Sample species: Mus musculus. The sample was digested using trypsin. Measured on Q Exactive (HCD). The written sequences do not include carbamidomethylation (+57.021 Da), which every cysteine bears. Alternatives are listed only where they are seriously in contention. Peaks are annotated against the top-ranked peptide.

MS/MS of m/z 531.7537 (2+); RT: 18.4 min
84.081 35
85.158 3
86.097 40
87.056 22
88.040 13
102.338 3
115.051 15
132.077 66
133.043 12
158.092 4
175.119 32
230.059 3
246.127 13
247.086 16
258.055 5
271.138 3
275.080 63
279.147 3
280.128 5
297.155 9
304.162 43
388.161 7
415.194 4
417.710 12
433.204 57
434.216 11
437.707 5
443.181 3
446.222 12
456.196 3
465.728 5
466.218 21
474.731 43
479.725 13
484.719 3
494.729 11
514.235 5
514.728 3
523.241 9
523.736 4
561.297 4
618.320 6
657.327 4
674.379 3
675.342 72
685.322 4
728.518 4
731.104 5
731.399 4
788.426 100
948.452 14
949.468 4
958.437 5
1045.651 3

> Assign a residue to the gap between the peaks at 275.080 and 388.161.
Peak-to-peak difference 113.081; matches leucine or isoleucine (L/I), residue mass 113.084.

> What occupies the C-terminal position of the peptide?
R (arginine).

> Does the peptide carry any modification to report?
Yes. Present: a diglycine remnant of ubiquitin on K4.

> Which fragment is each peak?
y1 +R 175.119
y2 +E 304.162
y3 +E 433.204
y4 +K[+114.0429] 675.342
y5 +L 788.426
y6 +C 948.452
y6^2+ 474.731
b2 +NC 275.080
b3 +L 388.161
y1-17 158.092
y3-18 415.194
y4-18 657.327
y6-18^2+ 465.728
y6-17^2+ 466.218
b2-17 258.055
a1 87.056
a2 247.086
precursor-17^2+ 523.241
imm. L/I 86.097
imm. C(cam) 133.043

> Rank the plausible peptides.
1) NCLK[+114.0429]EER [firm]

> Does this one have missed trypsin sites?
None were missed.

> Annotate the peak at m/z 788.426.
m/z 788.426 represents y5, namely the last 5 residues (LKEER), charge 1+.

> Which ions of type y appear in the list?
y1, y2, y3, y4, y5 and y6.